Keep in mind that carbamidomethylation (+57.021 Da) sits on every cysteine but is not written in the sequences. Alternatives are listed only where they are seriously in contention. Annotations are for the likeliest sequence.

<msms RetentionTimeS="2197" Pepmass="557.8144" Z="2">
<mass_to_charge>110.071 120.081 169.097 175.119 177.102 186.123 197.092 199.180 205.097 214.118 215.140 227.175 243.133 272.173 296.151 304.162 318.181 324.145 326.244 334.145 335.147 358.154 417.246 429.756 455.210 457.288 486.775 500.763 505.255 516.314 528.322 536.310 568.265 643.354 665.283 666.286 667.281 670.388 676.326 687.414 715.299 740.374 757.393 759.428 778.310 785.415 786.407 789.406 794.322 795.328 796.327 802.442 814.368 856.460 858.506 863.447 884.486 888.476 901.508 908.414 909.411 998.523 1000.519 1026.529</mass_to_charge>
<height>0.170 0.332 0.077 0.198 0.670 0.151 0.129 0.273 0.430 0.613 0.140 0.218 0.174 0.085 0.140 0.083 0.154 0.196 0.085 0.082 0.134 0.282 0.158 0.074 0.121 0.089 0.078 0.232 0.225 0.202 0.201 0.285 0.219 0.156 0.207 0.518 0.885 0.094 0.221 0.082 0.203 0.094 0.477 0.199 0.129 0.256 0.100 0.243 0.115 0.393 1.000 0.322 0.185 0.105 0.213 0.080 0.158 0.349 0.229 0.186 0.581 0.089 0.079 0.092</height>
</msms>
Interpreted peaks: 175.119 y(1) +R, 304.162 y(2) +E, 417.246 y(3) +L, 516.314 y(4) +V, 687.414 y(5) +K[Carbamyl], 802.442 y(6) +D, 901.508 y(7) +V, 214.118 b(2) +VN, 670.388 y(5)-NH3, 785.415 y(6)-NH3, 884.486 y(7)-NH3, 998.523 y(8)-NH3, 197.092 b(2)-NH3, 186.123 a(2)
ID: VNVDK[Carbamyl]VLER (90%)
Elemental formula: C47H83N15O16; Matched intensity: 19%; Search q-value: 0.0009; Neutral mass: 1113.614 Da; Order taken from the database: V1-N2

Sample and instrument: Species sampled: Homo sapiens. The sample: material: colon biopsy tissue; clinical group: severe ulcerative colitis; treatment: none (no infliximab history). Digest: trypsin. Acquisition details: instrument Orbitrap Exploris 480, fragmentation HCD.